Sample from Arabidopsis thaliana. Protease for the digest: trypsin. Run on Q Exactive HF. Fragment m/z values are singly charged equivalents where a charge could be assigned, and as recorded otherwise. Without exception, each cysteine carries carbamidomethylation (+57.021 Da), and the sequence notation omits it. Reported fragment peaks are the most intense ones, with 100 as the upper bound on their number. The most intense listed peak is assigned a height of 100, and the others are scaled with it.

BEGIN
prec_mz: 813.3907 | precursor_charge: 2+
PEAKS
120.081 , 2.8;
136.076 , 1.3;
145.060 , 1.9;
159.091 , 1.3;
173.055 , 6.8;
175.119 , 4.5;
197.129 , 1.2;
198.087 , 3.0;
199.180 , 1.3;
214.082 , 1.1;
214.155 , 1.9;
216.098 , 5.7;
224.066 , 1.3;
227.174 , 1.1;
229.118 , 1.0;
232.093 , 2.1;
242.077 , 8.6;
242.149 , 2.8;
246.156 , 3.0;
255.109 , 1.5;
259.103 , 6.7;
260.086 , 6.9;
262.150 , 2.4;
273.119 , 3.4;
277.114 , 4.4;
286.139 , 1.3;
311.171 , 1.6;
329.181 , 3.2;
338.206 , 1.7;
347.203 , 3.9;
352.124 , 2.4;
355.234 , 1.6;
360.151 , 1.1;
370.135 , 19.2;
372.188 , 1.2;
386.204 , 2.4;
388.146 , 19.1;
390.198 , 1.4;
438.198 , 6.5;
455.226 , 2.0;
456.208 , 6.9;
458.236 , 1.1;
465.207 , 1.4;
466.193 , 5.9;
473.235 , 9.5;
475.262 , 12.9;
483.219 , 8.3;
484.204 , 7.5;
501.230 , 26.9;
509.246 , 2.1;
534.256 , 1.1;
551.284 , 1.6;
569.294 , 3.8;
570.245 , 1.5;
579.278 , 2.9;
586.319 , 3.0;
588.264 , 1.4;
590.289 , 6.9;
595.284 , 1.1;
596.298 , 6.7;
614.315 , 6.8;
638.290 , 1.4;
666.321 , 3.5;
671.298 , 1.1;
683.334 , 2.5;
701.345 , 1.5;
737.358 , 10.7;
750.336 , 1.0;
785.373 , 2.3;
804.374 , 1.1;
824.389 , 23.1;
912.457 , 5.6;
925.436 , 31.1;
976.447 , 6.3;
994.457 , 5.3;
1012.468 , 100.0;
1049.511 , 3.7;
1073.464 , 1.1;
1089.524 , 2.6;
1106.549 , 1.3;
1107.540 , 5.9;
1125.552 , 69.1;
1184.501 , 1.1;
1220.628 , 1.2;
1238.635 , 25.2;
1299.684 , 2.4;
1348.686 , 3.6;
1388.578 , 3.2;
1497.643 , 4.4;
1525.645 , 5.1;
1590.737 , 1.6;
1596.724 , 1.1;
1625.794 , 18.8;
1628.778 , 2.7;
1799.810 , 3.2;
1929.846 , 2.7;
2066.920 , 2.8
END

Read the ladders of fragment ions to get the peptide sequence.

The precursor has m/z 813.3907 and charge 2+, which gives a neutral mass of 1624.767 Da.

For the y series, read from the C-terminus and start from water plus a proton (19.018):
y1 175.119: +156.101 = R
y2 246.156: +71.037 = A
y3 347.203: +101.047 = T
y4 475.262: +128.059 = Q
y5 590.289: +115.027 = D
y6 737.358: +147.069 = F
y7 824.389: +87.031 = S
y8 925.436: +101.047 = T
y9 1012.468: +87.032 = S
y10 1125.552: +113.084 = L/I
y11 1238.635: +113.083 = L/I
Mass difference, last y ion to MH+: 387.14 = a gap, not read here

Series: b; read from: N-terminus; start: a proton (1.007):
b2 173.055: +172.048 = a gap consistent with D + G
b3 260.086: +87.031 = S
b4 388.146: +128.060 = Q
b5 501.230: +113.084 = L/I
b6 614.315: +113.085 = L/I
b7 701.345: +87.030 = S

That gives [gap 172.048]SQLLSTSFDQTAR; these steps do not settle the rest. Mass does not tell L from I, so L stands for either.

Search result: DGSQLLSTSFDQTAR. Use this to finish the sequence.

- DG: calculated 172.048, observed 172.048
Calculated mass 1624.769 Da; observed 1624.767 Da.

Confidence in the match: high
Interpreted peaks:
ion	m/z
y1	175.119
y2	246.156
y3	347.203
y4	475.262
y5	590.289
y6	737.358
y7	824.389
y8	925.436
y9	1012.468
y10	1125.552
y11	1238.635
b2	173.055
b3	260.086
b4	388.146
b5	501.230
b6	614.315
b7	701.345
y4-NH3	458.236
y9-H2O	994.457
y10-H2O	1107.540
y11-H2O	1220.628
y12-H2O	1348.686
b3-H2O	242.077
b4-H2O	370.135
b5-H2O	483.219
b5-NH3	484.204
b6-H2O	596.298
b7-H2O	683.334
b8-NH3	785.373
a2	145.060
a3	232.093
a4	360.151
a5	473.235
a6	586.319
internal-SQ-H2O	198.087
internal-LL-CO	199.180
internal-QL-CO	214.155
internal-SQ	216.098
internal-LL	227.174
internal-QL	242.149
internal-GSQ-H2O	255.109
internal-GSQ	273.119
internal-SQL-H2O	311.171
internal-SQL	329.181
internal-QLL	355.234
internal-GSQL	386.204
Imm-F	120.081